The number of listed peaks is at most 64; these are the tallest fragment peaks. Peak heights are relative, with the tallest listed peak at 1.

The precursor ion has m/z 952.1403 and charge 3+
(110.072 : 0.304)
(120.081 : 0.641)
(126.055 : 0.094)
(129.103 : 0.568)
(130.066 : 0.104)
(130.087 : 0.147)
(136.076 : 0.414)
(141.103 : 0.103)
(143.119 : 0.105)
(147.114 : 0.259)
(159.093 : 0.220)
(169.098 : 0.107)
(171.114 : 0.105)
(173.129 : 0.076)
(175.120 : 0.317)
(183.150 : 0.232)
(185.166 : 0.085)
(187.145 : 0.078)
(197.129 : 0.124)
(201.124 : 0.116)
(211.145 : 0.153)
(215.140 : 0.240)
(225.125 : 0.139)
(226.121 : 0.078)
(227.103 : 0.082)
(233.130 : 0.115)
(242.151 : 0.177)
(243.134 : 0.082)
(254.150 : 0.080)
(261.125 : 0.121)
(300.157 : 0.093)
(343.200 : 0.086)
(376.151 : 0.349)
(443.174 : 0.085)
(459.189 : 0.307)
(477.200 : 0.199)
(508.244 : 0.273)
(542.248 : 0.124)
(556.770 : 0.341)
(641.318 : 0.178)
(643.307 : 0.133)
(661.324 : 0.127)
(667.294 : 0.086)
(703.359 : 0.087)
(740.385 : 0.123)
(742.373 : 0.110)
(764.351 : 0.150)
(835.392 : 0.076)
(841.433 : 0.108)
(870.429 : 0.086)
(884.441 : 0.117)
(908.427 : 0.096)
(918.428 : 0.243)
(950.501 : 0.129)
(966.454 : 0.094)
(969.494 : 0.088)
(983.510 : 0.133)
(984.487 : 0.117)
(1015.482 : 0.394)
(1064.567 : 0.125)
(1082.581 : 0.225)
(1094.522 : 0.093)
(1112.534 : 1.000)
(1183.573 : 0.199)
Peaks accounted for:
  147.11 y1 +K
  918.43 y8
  1015.48 y9 +P
  508.24 y9²⁺
  1112.53 y10 +P
  556.77 y10²⁺
  1183.57 y11 +A
  242.15 b2 +IQ
  343.20 b3 +T
  884.44 b8
  983.51 b9 +V
  1082.58 b10 +V
  129.10 y1-H2O
  130.09 y1-NH3
  261.13 y2-NH3
  1094.52 y10-H2O
  225.13 b2-NH3
  1064.57 b10-H2O
  300.16 int. TPT
  376.15 int. PYD
  477.20 int. PYDT
  542.25 int. PTDEV
  641.32 int. PTDEVV
  661.32 int. PYDTLA
  667.29 int. PPEDLD
  136.08 immonium Y
Peptide matches:
1. IQTPTDEVVVPYDTLAPPPEDLDAMK, strong, 90%
Theoretical neutral mass: 2853.3994 Da
Precursor error: -0.1 ppm
Neutral mass: 2853.399 Da
Residues whose order the peaks leave open: I1-Q2, P4-V8, P11-L15, P19-M25

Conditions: Proteins were digested with trypsin. Fragmentation used: HCD.